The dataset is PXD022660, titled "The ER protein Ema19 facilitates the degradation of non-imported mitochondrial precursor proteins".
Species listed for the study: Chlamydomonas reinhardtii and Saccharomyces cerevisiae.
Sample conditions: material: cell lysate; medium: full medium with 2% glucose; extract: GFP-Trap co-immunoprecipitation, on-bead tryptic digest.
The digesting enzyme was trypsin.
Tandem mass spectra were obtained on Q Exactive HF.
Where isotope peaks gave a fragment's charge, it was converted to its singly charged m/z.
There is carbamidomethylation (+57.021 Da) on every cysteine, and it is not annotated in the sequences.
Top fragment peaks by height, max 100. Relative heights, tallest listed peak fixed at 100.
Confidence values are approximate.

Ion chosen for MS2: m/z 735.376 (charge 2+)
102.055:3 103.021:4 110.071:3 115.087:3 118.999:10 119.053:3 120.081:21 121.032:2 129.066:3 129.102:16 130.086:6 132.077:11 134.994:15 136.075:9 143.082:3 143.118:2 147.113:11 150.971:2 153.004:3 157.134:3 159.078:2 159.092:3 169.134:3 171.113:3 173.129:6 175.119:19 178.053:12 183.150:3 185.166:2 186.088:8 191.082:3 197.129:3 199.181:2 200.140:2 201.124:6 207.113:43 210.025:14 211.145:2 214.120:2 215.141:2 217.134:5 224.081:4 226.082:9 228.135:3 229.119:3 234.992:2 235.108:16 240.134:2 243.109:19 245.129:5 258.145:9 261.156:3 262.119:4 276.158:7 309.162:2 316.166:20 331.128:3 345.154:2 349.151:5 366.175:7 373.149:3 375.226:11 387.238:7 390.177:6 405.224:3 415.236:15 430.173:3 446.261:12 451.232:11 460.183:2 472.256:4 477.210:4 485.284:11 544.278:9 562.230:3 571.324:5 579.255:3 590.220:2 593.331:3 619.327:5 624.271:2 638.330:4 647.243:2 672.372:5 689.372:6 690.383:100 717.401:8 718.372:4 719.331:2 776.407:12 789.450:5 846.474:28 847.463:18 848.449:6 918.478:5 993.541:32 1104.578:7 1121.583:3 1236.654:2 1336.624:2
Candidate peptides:
1. SFNQFGVPFAVEK - firm, 99%
PTMs: none; Molecular formula: C70H100N16O19; Calculated mass: 1468.7351 Da; Protein match: DNA polymerase alpha-binding protein (CTF4, Q01454); Protein's organism: Saccharomyces cerevisiae; Neutral mass: 1468.737 Da
Ion assignments:
147.113	y1
276.158	y2
375.226	y3
446.261	y4
593.331	y5
690.383	y6
789.450	y7
846.474	y8
993.541	y9
235.108	b2
349.151	b3
477.210	b4
129.102	y1-H2O
130.086	y1-NH3
258.145	y2-H2O
672.372	y6-H2O
1104.578	y10-NH3
460.183	b4-NH3
207.113	a2
143.118	int(AV-CO)
169.134	int(VP-CO)
171.113	int(AV)
197.129	int(VP)
201.124	int(VE-CO)
217.134	int(PF-CO)
229.119	int(VE)
243.109	int(NQ)
245.129	int(PF)
262.119	int(FN)
316.166	int(PFA)
390.177	int(FNQ)
415.236	int(VPFA)
544.278	int(PFAVE)
102.055	imm(E)
120.081	imm(F)